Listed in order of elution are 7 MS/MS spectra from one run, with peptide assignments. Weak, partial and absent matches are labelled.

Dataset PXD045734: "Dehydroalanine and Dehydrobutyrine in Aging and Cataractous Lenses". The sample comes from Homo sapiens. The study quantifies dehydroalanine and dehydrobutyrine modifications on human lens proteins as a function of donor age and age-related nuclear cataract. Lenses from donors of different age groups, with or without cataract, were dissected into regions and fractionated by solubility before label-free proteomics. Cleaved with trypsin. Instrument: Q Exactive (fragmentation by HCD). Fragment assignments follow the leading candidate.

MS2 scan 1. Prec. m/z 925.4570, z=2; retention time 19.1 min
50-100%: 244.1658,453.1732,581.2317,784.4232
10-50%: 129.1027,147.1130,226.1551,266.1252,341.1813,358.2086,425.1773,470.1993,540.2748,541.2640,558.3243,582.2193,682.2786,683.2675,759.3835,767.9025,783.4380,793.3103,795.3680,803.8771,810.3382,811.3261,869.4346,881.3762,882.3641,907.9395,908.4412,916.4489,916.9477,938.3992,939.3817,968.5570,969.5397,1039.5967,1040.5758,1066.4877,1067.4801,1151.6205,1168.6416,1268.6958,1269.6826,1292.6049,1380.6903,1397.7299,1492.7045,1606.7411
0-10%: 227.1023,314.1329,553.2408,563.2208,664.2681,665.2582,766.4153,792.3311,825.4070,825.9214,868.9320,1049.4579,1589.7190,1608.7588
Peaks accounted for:
ion	m/z
y2+	244.1658
prec-NH3++	916.9477
y3+	358.2086
prec-H2O++	916.4489
y7+	783.4380
b15++	803.8771
b5+	582.2193
b8+	882.3641
b10+	1067.4801
b15+	1606.7411
b9++	470.1993
b7+	811.3261
y5+	558.3243
y2-H2O+	226.1551
y3-NH3+	341.1813
y12+	1268.6958
b6+	683.2675
b9+	939.3817
y1-H2O+	129.1027
y1+	147.1130
b15-NH3++	795.3680
b7-H2O+	793.3103
b12+	1292.6049
HQ internal	266.1252
y10+	1039.5967
y9+	968.5570
PQSLN internal	540.2748
b14+	1492.7045
b15-NH3+	1589.7190
b10-H2O+	1049.4579
y7-NH3+	766.4153
b6-H2O+	665.2582
Likeliest peptide: [Carbamyl]-ASDHQTQAGKPQSLNPK (confidence 0.50) or something else (confidence 0.50)

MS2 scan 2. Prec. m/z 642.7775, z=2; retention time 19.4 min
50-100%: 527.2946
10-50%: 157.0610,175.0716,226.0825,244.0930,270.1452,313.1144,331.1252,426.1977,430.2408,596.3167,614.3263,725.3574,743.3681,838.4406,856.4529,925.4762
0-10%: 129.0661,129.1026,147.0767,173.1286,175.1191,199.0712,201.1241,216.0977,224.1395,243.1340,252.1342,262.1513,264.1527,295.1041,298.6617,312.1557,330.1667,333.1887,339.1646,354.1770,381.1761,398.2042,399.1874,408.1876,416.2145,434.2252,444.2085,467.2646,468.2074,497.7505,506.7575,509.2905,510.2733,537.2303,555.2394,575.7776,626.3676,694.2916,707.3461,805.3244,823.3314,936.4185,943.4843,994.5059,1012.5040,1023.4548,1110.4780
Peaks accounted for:
ion	m/z
y5+	527.2946
y7-H3PO4+	725.3574
b3-H2O+	244.0930
b4-H2O+	331.1252
b2+	175.0716
y6-H3PO4+	596.3167
y9-H3PO4+	925.4762
y8-H3PO4+	838.4406
y4+	430.2408
b2-H2O+	157.0610
a2+	147.0767
y6+	694.2916
y1+	175.1191
y10-H3PO4+	1012.5040
y2+	262.1513
y7+	823.3314
SL-CO internal	173.1286
y10-H3PO4++	506.7575
LE internal	243.1340
y7-H2O+	805.3244
y8+	936.4185
y6-H3PO4++	298.6617
y9+	1023.4548
SL internal	201.1241
SLE-H2O internal	312.1557
SLE internal	330.1667
y3+	333.1887
b5-H2O+	444.2085
y10+	1110.4780
Likeliest peptide: SSSSLES[Phospho]PPASR (confidence 0.99)
Modified residues: phosphorylation on S7 | Monoisotopic mass: 1283.5395 Da | Precursor error: +0.8 ppm | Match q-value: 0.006

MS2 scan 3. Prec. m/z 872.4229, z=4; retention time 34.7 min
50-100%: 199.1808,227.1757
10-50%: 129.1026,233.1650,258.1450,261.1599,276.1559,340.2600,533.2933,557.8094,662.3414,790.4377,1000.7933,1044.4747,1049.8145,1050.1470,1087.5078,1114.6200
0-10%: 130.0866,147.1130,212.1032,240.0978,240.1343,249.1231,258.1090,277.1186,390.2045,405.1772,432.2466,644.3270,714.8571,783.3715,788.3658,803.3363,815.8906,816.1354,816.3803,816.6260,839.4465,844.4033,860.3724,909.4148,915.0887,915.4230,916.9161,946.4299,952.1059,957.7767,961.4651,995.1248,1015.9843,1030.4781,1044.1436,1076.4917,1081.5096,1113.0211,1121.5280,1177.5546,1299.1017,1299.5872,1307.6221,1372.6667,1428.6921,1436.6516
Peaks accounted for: none made
Likeliest peptide: no reliable match

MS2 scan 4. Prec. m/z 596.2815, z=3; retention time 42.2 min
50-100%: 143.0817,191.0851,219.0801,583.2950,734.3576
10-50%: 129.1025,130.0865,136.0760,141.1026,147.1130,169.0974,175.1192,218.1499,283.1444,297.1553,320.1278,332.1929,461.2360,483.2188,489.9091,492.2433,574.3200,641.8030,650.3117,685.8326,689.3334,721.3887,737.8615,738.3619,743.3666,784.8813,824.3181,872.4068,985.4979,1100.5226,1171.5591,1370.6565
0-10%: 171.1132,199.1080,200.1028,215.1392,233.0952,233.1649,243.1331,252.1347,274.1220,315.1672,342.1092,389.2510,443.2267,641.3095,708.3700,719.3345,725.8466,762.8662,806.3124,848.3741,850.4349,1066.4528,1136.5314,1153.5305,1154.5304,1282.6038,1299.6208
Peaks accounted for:
ion	m/z
a2+	191.0851
y13++	734.3576
b2+	219.0801
y14++	784.8813
y10+	1171.5591
y6+	721.3887
y12++	685.8326
y4+	461.2360
y5+	574.3200
PAQ internal	297.1553
y3+	332.1929
y1+	147.1130
y12+	1370.6565
y1-H2O+	129.1025
y2+	218.1499
b3+	320.1278
y13+++	489.9091
PA-CO internal	141.1026
y11++	650.3117
y9+	1100.5226
b8+	824.3181
PA internal	169.0974
y1-NH3+	130.0865
y11-NH3++	641.8030
y11+	1299.6208
b8-H2O+	806.3124
y13-NH3++	725.8466
y10-NH3+	1154.5304
TP internal	199.1080
TP-CO internal	171.1132
y11-NH3+	1282.6038
y7+	850.4349
LE internal	243.1331
AQ internal	200.1028
y11-H2O++	641.3095
y4-H2O+	443.2267
LE-CO internal	215.1392
b10+	1066.4528
y3-NH3+	315.1672
MT internal	233.0952
Likeliest peptide: SMTPAQADLEFLENAK with a sodium ion in place of a proton (+21.982 Da); the site is not settled (confidence 0.90)

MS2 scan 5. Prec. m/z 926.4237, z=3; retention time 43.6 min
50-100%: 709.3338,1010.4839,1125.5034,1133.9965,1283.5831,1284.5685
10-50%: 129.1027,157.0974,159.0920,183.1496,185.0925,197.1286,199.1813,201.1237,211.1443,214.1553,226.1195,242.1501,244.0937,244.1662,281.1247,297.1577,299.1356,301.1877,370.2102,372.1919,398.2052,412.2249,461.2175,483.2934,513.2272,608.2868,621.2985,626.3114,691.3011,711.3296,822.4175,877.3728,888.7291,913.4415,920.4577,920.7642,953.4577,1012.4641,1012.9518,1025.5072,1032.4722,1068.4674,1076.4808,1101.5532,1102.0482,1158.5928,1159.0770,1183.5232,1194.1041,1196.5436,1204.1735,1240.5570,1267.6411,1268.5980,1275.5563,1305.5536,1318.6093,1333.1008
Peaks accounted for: none made
Likeliest peptide: not identified

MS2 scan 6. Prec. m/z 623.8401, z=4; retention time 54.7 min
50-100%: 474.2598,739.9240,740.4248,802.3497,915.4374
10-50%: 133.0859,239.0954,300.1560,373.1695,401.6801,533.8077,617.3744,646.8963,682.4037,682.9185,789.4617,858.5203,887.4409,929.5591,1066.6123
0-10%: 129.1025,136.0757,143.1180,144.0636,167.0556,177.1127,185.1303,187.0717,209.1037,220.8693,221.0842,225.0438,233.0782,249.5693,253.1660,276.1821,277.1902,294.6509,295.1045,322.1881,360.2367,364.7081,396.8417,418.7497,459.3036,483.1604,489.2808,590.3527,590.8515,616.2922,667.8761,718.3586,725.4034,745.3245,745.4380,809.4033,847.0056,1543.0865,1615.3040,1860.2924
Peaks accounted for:
ion	m/z
b6+	802.3497
y14++ isotope	740.4248
b7+	915.4374
y14++	739.9240
y15++	789.4617
y9+	929.5591
y13++	682.4037
y6+	617.3744
y10++	533.8077
y8+	858.5203
b6++	401.6801
a7+	887.4409
y10+	1066.6123
y12++	646.8963
b5++	373.1695
EGL internal	300.1560
a1+	143.1180
y11++ isotope	590.8515
y7+	745.4380
y4+	459.3036
y3+	360.2367
b5+	745.3245
b4+	616.2922
y11++	590.3527
b14-NH3++	809.4033
y1-H2O+	129.1025
HA internal	209.1037
LHA internal	322.1881
AL internal	185.1303
y7-NH3++	364.7081
EG internal	187.0717
Likeliest peptide: [Carbamidomethyl]-LREC[Carbamidomethyl]EGLVDALLHALQSAVGRK (confidence 0.55) or LRE[Carbamidomethyl]C[Carbamidomethyl]EGLVDALLHALQSAVGRK (confidence 0.15) or something else (confidence 0.30)
Too few site-determining ions to place the modification firmly.

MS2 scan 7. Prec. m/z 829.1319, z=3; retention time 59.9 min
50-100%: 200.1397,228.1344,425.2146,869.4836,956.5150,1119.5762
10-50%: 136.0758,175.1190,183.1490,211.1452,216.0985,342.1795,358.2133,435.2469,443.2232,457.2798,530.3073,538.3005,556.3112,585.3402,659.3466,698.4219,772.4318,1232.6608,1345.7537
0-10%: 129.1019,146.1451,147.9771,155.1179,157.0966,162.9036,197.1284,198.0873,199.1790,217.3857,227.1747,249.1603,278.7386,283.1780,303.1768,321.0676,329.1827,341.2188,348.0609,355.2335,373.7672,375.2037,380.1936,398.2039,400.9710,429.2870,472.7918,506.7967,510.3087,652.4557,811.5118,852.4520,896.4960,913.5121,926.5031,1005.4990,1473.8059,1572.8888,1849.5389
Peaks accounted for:
ion	m/z
y9+	1119.5762
y7+	869.4836
y8+	956.5150
a2+	200.1397
b4-H2O+	425.2146
b2+	228.1344
PLFVQ internal	585.3402
b5-H2O+	538.3005
b4+	443.2232
y10+	1232.6608
PLF internal	358.2133
PLFVQL internal	698.4219
y11+	1345.7537
IP internal	211.1452
y7++	435.2469
IP-CO internal	183.1490
b5+	556.3112
y4+	530.3073
y5+	659.3466
PLFV internal	457.2798
Imm-Y	136.0758
b3+	342.1795
NT internal	216.0985
y1+	175.1190
y6+	772.4318
y13+	1572.8888
b8+	913.5121
NT-H2O internal	198.0873
b8-NH3+	896.4960
y12+	1473.8059
QLL internal	355.2335
y7-NH3+	852.4520
FVQ internal	375.2037
VQL internal	341.2188
y2+	303.1768
LNT internal	329.1827
LL internal	227.1747
LL-CO internal	199.1790
Likeliest peptide: [Carbamidomethyl]-GLNTIPLFVQLLYSPIENIQR (confidence 0.75) or something else (confidence 0.25)